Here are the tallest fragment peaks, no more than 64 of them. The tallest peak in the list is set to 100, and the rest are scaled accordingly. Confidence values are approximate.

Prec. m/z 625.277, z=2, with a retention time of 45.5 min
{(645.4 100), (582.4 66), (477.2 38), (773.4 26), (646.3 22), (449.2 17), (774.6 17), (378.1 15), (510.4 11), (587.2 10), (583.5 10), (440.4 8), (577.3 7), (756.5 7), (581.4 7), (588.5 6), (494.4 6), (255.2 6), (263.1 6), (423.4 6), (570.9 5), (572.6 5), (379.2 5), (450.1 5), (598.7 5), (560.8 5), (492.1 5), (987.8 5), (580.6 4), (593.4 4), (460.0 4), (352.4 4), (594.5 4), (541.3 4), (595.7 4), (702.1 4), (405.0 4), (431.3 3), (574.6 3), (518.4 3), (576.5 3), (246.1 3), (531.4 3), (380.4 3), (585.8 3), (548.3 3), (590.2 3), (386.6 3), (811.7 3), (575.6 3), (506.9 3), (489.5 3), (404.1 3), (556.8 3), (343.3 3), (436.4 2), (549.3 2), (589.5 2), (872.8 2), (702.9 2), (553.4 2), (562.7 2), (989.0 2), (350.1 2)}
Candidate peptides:
  DM[+15.9949]DVQPGSQTR | high
Calculated monoisotopic mass: 1248.5405 Da; Share of listed intensity explained: 49%; Bonds covered: 5 of 10; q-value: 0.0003; Neutral mass: 1248.539 Da; Stretches of unproven order: D1-M2, G7-R11
Peak assignments: 548.3 = y_5; 645.4 = y_6; 773.4 = y_7; 263.1 = b_2; 378.1 = b_3; 477.2 = b_4; 587.2 = b_5-18; 350.1 = a_3; 449.2 = a_4; 577.3 = a_5; 379.2 = b_3 isotope; 646.3 = y_6 isotope; 774.6 = y_7 isotope

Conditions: The study's record names Triticum aestivum and [Pennisetum] glaucum subsp. monodii. The sample: extract: total protein, SDS-PAGE pre-fractionated, in-gel tryptic digest. Digestion: trypsin. These are CID spectra acquired on LTQ Orbitrap Elite. The fragment scans are low resolution (about ±0.5 m/z).